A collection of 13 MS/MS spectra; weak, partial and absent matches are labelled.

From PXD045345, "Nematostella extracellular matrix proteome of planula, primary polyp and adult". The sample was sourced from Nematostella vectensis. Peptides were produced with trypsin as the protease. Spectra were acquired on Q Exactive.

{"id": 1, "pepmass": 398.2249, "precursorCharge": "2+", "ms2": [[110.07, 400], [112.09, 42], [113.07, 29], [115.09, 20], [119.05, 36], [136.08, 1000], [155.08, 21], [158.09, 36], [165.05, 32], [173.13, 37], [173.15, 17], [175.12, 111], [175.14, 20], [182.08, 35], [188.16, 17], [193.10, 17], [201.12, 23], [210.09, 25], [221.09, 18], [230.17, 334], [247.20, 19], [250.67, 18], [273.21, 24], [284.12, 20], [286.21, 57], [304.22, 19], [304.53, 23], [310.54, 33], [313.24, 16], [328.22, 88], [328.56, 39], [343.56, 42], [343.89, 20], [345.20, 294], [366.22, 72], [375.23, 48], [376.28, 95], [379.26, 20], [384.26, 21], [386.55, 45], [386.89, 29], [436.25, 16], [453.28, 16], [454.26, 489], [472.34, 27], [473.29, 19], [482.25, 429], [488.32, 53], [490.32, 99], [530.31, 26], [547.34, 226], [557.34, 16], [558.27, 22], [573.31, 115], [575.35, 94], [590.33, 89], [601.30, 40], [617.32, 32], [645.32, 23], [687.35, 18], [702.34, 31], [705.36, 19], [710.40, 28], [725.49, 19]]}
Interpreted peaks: nothing assigned
Likeliest peptide: none found
Neutral mass: 794.435 Da

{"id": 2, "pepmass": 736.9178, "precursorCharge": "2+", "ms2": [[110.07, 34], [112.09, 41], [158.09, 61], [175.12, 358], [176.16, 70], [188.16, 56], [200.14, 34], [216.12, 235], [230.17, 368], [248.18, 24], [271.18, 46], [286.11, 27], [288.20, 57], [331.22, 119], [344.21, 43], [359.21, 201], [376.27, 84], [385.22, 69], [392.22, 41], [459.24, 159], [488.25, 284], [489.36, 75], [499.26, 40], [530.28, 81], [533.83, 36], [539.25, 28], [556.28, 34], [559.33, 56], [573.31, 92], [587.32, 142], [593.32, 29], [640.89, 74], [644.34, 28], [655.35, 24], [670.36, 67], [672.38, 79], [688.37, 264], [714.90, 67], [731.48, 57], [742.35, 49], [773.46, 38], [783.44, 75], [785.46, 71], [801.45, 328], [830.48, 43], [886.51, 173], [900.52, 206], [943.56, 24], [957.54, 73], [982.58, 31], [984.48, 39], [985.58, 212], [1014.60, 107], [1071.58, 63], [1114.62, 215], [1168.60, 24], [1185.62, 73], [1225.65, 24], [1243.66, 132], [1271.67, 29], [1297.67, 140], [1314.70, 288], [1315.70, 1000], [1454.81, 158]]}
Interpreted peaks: 230.17: whole tag, 900.52: y(6)-NH3, 459.24: b(2), 1014.60: y(7), 376.27: y(1), 489.36: y(2), 731.48: y(4), 742.35: b(5), 344.21: b(1), 984.48: b(7)
Likeliest peptide: (+229.16)-NDPADLELK(+229.16)
How sure: 70%
Neutral mass: 1471.821 Da

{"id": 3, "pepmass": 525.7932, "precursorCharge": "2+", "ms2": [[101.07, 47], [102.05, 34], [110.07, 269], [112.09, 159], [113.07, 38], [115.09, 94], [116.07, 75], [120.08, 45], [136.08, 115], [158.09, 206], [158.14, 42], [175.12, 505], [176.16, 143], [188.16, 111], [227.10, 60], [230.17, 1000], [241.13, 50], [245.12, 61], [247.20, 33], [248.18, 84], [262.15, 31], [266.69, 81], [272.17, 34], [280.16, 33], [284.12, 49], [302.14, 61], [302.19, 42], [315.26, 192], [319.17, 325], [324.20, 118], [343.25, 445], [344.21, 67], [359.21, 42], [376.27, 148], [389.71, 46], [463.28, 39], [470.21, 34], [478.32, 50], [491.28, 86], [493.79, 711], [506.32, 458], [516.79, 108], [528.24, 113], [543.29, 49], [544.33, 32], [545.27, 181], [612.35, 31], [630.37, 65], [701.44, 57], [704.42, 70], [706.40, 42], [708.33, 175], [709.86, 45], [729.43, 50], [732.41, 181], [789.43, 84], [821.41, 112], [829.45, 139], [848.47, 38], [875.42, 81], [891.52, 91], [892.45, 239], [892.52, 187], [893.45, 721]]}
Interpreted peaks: 230.17: whole tag, 175.12: y(1), 506.32: b(2), 343.25: b(1), 319.17: y(3), 158.09: y(1)-NH3, 315.26: a(1), 545.27: y(5), 732.41: b(4), 708.33: y(6), 112.09: immonium R-NH3, 136.08: immonium Y, 528.24: y(5)-NH3, 516.79: precursor-H2O++, 789.43: b(5), 704.42: a(4), 302.14: y(3)-NH3, 245.12: y(2)-NH3, 478.32: a(2), 284.12: PEG internal, 102.05: immonium E, 262.15: y(2)
Likeliest peptide: (+229.16)-LYPEGSR
How sure: 70%
Neutral mass: 1049.572 Da

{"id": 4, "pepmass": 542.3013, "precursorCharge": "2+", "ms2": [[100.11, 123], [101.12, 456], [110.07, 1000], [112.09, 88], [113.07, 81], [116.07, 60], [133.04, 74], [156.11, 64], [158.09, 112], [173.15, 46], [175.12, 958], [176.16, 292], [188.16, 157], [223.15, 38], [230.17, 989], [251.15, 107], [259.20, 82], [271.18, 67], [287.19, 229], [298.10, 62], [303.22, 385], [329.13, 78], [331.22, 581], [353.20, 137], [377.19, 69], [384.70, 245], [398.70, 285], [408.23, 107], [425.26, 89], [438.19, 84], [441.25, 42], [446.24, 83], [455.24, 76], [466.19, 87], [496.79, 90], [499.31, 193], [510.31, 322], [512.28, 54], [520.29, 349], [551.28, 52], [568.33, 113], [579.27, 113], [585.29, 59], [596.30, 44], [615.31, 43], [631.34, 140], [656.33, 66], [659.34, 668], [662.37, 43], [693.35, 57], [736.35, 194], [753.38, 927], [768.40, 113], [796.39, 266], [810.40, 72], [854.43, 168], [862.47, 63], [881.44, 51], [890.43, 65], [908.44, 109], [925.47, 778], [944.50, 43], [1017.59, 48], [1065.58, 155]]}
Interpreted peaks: 110.07: immonium H, 230.17: whole tag, 175.12: y(1), 753.38: y(6), 659.34: b(4), 331.22: b(1), 303.22: a(1), 398.70: b(5)++, 796.39: b(5), 736.35: y(6)-NH3, 499.31: b(3), 631.34: a(4), 579.27: PAC(+57.02)HL internal, 768.40: a(5), 158.09: y(1)-NH3, 408.23: y(3)-NH3, 251.15: HL internal, 425.26: y(3), 112.09: immonium R-NH3, 466.19: PAC(+57.02)H internal, 446.24: b(6)-H2O++, 329.13: PAC(+57.02) internal, 455.24: b(6)++, 133.04: immonium C(cam), 377.19: y(6)++, 271.18: y(2)-NH3, 656.33: y(5), 298.10: C(+57.02)H internal, 585.29: y(4), 223.15: HL-CO internal
Likeliest peptide: (+229.16)-TPAC(+57.02)HLR
How sure: 90%
Precursor mass error: +2.1 ppm
Bonds covered: 6 of 6
Neutral mass: 1082.588 Da

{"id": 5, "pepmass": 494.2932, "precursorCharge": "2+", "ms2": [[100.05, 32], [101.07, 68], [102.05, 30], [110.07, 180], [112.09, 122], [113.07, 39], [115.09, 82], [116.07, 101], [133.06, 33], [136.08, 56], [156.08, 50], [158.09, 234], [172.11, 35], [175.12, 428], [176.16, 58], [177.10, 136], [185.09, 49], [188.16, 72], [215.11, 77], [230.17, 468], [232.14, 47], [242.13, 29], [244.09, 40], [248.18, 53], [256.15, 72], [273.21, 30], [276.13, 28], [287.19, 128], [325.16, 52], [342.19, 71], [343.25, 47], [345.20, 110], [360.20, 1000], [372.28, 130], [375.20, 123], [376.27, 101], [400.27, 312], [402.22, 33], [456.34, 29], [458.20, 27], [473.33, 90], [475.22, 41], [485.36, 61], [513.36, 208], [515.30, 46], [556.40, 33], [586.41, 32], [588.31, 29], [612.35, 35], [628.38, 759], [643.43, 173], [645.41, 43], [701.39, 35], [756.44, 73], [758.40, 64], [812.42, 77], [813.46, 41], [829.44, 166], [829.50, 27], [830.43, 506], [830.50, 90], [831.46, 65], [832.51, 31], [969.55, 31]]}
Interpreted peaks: 360.20: y(3), 628.38: b(4), 230.17: whole tag, 175.12: y(1), 400.27: b(2), 158.09: y(1)-NH3, 513.36: b(3), 372.28: a(2), 287.19: b(1), 112.09: immonium R-NH3, 215.11: y(2)-NH3, 756.44: b(5), 342.19: y(3)-H2O, 101.07: immonium Q, 485.36: a(3), 232.14: y(2), 475.22: y(4), 813.46: b(6), 244.09: DQ internal, 701.39: y(6), 588.31: y(5), 458.20: y(4)-NH3
Likeliest peptide: (+229.16)-GLIDQGR
How sure: 95%
Precursor mass error: +0.7 ppm
Bonds covered: 6 of 6
Neutral mass: 986.572 Da

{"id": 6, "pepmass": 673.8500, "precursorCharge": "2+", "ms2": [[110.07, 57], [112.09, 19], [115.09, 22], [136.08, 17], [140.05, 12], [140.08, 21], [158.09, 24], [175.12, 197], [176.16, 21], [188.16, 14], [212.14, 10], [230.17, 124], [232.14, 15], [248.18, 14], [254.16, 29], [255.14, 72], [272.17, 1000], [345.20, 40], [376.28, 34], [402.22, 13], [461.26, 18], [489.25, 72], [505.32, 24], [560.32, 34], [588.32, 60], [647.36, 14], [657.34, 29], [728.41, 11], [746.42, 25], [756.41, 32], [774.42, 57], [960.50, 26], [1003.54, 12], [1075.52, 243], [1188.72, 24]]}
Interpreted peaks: 272.17: y(2), 1075.52: b(8), 175.12: y(1), 230.17: whole tag, 255.14: y(2)-NH3, 489.25: b(3), 588.32: b(4), 774.42: b(6), 345.20: b(1), 560.32: a(4), 756.41: b(6)-H2O, 254.16: y(2)-H2O, 657.34: b(5)-H2O, 960.50: b(7), 746.42: a(6), 158.09: y(1)-NH3, 112.09: immonium R-NH3, 461.26: a(3), 402.22: b(2)
Likeliest peptide: (+229.16)-DGSVSVWDPR
How sure: 98%
Precursor mass error: +1.9 ppm
Bonds covered: 8 of 9
Neutral mass: 1345.685 Da

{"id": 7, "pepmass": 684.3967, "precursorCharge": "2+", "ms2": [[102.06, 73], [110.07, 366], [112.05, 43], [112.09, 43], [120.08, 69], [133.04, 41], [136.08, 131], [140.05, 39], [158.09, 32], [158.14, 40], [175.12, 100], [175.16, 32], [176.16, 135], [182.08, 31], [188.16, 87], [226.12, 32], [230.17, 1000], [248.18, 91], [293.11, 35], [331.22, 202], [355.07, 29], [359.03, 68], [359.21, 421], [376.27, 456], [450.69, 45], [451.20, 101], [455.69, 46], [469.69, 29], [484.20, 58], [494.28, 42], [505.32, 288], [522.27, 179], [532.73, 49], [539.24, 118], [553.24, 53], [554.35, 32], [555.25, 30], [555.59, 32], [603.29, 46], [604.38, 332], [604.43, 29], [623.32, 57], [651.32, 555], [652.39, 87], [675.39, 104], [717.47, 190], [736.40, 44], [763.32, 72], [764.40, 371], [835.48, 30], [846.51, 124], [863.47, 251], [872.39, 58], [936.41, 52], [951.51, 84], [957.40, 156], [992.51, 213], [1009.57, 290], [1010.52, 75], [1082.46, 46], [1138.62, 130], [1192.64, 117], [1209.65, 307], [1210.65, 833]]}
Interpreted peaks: 230.17: whole tag, 651.32: b(3), 376.27: y(1), 359.21: b(1), 764.40: b(4), 604.38: y(3), 1009.57: y(6), 505.32: y(2), 863.47: b(5), 992.51: b(6), 331.22: a(1), 717.47: y(4), 522.27: b(2), 136.08: immonium Y, 846.51: y(5), 675.39: precursor-H2O++, 102.06: immonium E, 623.32: a(3), 736.40: a(4), 494.28: a(2), 293.11: YE internal, 835.48: a(5)
Likeliest peptide: (+229.16)-EYEIVEK(+229.16)
How sure: 95%
Precursor mass error: +2.8 ppm
Bonds covered: 6 of 6
Neutral mass: 1366.779 Da

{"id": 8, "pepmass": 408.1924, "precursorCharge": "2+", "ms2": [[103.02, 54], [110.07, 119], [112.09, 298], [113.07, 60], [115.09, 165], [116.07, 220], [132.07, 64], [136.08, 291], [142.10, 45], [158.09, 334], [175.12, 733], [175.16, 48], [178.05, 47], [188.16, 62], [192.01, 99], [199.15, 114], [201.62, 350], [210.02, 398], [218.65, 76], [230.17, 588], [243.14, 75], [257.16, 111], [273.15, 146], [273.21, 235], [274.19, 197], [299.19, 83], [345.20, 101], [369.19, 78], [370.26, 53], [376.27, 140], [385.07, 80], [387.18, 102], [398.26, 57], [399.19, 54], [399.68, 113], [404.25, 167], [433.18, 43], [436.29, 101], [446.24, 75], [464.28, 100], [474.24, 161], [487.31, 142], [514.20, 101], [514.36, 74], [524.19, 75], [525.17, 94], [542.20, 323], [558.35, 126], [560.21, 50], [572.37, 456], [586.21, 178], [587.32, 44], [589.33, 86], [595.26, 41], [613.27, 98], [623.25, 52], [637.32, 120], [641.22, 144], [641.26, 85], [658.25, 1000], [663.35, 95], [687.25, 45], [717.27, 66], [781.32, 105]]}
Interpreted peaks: nothing assigned
Likeliest peptide: not identified
Neutral mass: 814.370 Da

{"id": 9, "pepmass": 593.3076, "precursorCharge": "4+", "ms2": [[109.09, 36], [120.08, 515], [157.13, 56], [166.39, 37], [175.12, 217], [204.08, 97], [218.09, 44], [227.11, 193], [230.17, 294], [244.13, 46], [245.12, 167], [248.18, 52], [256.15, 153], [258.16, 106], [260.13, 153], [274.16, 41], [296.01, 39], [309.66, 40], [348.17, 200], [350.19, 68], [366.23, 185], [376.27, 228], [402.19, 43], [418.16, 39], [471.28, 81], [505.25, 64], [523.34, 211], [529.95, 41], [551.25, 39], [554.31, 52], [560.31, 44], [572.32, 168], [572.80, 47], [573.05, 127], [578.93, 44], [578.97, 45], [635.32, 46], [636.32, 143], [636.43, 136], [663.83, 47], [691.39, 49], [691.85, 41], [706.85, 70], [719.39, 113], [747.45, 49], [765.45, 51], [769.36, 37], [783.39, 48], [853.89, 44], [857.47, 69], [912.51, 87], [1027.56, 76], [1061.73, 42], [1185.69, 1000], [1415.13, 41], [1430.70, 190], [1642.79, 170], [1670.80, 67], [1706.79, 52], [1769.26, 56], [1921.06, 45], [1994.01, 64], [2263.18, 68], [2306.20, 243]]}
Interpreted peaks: nothing assigned
Likeliest peptide: no reliable match
Neutral mass: 2369.201 Da

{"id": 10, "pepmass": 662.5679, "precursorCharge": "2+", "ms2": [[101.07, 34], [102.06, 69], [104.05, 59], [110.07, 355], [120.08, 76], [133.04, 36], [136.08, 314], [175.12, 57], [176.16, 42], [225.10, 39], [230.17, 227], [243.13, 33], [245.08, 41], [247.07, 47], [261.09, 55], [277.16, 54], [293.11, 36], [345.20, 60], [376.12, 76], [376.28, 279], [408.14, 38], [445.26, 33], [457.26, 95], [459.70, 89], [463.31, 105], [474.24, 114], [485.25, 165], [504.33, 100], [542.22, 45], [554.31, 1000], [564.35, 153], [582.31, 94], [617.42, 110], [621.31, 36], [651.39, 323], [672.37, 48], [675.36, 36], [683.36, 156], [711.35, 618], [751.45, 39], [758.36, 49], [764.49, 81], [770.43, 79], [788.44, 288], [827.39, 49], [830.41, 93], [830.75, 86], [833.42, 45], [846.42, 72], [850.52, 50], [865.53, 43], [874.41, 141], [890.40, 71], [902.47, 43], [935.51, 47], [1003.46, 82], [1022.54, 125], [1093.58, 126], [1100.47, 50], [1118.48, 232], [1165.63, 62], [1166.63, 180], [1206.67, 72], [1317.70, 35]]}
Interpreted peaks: nothing assigned
Likeliest peptide: not identified
Neutral mass: 1323.121 Da

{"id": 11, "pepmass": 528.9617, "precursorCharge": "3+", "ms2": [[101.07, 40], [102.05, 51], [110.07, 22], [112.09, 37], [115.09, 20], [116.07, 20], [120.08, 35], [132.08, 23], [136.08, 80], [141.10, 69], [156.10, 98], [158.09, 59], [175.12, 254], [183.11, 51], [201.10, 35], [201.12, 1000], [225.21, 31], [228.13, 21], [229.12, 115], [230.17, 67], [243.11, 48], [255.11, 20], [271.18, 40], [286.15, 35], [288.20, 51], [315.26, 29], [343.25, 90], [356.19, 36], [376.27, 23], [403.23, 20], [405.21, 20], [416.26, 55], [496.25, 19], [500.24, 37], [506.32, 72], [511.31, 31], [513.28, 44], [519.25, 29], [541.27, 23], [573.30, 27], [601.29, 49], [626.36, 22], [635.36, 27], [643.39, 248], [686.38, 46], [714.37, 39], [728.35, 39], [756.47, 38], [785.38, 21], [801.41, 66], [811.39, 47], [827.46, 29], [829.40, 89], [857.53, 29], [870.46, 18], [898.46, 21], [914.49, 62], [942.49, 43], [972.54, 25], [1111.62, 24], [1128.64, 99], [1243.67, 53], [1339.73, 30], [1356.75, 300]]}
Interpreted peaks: nothing assigned
Likeliest peptide: unassigned
Neutral mass: 1583.863 Da

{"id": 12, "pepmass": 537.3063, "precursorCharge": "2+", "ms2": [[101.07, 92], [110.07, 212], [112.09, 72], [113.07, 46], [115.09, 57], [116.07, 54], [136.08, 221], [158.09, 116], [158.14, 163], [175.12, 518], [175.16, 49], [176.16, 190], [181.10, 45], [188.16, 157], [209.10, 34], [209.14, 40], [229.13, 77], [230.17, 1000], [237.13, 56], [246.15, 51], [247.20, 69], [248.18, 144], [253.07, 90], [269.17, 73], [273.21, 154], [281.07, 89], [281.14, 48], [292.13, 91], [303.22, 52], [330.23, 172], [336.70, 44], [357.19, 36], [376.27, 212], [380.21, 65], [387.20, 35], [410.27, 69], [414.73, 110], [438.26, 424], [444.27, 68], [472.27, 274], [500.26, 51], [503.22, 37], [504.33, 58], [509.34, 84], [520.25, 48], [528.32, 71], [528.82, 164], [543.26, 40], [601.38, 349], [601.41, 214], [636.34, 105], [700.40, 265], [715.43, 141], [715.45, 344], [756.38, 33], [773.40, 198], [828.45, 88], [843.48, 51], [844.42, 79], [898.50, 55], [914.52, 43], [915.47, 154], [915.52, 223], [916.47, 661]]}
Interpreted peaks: 230.17: whole tag, 175.12: y(1), 438.26: b(2), 700.40: b(4), 136.08: immonium Y, 110.07: immonium H, 773.40: y(6), 273.21: a(1), 158.09: y(1)-NH3, 414.73: b(5)++, 636.34: y(5), 101.07: immonium Q, 828.45: b(5), 509.34: a(3), 229.13: y(2)-NH3, 112.09: immonium R-NH3, 410.27: a(2), 246.15: y(2), 520.25: y(4)-NH3, 357.19: y(3)-NH3, 387.20: y(6)++, 756.38: y(6)-NH3
Likeliest peptide: (+229.16)-AHVYQAR
How sure: 50%
Neutral mass: 1072.598 Da

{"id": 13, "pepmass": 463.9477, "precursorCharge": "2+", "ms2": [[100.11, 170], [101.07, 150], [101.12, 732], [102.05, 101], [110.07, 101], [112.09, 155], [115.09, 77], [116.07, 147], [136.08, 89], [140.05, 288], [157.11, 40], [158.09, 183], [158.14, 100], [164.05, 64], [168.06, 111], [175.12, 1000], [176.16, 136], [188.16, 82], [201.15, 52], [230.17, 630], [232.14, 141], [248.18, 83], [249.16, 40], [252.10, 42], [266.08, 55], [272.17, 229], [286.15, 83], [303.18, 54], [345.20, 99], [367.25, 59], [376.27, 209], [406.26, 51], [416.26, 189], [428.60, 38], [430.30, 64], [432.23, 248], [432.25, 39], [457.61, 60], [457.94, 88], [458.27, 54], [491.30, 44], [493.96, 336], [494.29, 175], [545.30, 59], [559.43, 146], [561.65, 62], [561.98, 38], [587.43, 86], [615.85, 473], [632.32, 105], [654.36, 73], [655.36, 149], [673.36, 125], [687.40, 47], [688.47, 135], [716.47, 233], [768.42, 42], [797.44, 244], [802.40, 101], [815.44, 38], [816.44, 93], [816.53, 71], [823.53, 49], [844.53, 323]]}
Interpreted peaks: nothing assigned
Likeliest peptide: no peptide assigned
Neutral mass: 925.881 Da